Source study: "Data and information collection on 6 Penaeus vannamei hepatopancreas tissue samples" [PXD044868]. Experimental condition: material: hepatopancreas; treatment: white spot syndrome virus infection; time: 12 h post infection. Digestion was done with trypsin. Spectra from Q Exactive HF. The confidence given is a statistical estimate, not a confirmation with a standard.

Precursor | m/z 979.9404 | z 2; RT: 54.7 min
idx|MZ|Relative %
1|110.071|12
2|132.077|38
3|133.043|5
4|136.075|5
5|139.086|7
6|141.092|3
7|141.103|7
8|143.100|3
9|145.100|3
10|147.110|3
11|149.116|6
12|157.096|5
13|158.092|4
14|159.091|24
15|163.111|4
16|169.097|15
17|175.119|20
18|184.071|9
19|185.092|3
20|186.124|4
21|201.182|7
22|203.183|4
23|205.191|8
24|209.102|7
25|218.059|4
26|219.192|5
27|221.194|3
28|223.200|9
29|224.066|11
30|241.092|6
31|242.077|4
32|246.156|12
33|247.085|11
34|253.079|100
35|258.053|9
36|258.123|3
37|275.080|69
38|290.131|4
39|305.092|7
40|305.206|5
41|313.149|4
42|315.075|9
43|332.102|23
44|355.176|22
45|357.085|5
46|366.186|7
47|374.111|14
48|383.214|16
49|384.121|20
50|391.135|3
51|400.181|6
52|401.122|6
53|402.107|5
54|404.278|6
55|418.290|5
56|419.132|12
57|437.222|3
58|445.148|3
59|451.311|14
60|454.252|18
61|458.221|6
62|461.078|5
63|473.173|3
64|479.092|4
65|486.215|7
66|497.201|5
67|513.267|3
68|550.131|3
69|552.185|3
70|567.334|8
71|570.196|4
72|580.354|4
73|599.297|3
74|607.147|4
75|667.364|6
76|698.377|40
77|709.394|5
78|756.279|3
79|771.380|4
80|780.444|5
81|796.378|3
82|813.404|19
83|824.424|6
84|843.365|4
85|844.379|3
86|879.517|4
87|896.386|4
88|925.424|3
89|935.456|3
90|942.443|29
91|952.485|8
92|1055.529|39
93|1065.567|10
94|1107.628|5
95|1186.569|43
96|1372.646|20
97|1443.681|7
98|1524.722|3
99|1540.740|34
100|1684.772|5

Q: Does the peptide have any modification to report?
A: Yes, modified as follows: carbamidomethylation on C2.

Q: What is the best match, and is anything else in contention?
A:
#1 NC(cam)GSPAWMLEDMLAHAR, high, 99%

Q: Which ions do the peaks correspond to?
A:
ion	m/z
imm H	110.071
imm C(cam)	133.043
PA-CO internal	141.103
SP-CO internal	157.096
y1-NH3	158.092
imm W	159.091
PA internal	169.097
y1	175.119
SP internal	185.092
AH internal	209.102
C(cam)G internal	218.059
y2	246.156
a2	247.085
b2-NH3	258.053
AW internal	258.123
b2	275.080
C(cam)GS internal	305.092
GSPA internal	313.149
b3-NH3	315.075
b3	332.102
PAW internal	355.176
y3-NH3	366.186
y3	383.214
b4-H2O	401.122
b4-NH3	402.107
b4	419.132
y4-NH3	437.222
y4	454.252
PAWM internal	486.215
y5	567.334
b6-NH3	570.196
PAWML internal	599.297
y6	698.377
b7-NH3	756.279
y7-NH3	796.378
y7	813.404
y8-NH3	925.424
y8	942.443
y9	1055.529
y10	1186.569
y11	1372.646
y12	1443.681
y13	1540.740

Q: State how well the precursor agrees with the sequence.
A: The mass error is +3.3 ppm, as the calculated m/z is 979.9371.

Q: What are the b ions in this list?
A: b2, b3 and b4.

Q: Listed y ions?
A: y1, y2, y3, y4, y5, y6, y7, y8, y9, y10, y11, y12 and y13.

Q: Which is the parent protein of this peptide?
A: Sphingomyelin phosphodiesterase (C7M84_010763, A0A423T323), residues 243 to 259.